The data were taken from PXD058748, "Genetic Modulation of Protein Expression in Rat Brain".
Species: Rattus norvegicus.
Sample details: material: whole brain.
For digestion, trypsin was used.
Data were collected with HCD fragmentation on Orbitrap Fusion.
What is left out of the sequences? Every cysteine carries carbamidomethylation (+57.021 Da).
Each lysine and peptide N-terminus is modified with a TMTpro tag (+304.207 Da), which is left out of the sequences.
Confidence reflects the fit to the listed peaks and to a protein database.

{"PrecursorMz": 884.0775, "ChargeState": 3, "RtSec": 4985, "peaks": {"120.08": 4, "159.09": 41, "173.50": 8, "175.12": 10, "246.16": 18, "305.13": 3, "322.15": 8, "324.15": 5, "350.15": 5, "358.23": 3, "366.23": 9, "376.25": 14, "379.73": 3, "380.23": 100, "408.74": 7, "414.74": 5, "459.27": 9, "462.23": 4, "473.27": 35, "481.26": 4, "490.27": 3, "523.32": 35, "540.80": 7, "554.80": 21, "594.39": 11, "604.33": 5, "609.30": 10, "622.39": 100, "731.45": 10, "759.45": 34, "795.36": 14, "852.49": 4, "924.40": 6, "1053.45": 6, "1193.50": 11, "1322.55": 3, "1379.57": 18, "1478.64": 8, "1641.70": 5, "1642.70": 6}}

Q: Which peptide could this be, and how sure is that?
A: AFVHWYVGEGM[Oxidation]EEGEFSEAR (99%)

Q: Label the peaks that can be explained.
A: F immonium at 120.08 | W immonium at 159.09 | y1+ at 175.12 | y2+ at 246.16 | int WY-CO at 322.15 | int HW at 324.15 | int WY at 350.15 | b1+ at 376.25 | b4++ at 380.23 | y4+ at 462.23 | b5++ at 473.27 | b2+ at 523.32 | b6++ at 554.80 | a3+ at 594.39 | b7++ at 604.33 | y5+ at 609.30 | b3+ at 622.39 | a4+ at 731.45 | b4+ at 759.45 | y7+ at 795.36 | y8+ at 924.40 | y9+ at 1053.45 | y11-CH4SO+ at 1193.50 | y12-CH4SO+ at 1322.55 | y13-CH4SO+ at 1379.57 | y14-CH4SO+ at 1478.64 | y15-CH4SO+ at 1641.70 | y15-CH4SO+ 13C at 1642.70